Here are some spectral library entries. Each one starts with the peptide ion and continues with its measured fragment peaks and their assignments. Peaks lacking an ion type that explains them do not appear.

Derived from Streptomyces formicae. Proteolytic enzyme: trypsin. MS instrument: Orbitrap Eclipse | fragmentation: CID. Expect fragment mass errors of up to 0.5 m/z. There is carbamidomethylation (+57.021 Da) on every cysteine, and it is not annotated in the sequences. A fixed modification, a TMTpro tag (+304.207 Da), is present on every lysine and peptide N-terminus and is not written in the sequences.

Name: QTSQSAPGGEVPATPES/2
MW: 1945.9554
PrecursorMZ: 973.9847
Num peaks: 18
332.08 11 y3
583.25 6 y6-H2O
601.29 44 y6
700.36 8 y7
808.35 6 a5
836.46 1 b5
907.51 35 b6
908.54 4 b6 isotope
1040.51 30 y11
1041.45 3 y11 isotope
1061.55 1 b8
1111.55 2 y12
1247.59 11 b10
1328.65 1 b11-H2O
1346.68 100 b11
1347.76 12 b11 isotope
1615.82 38 b14
1616.76 6 b14 isotope
Estimated probability: 98%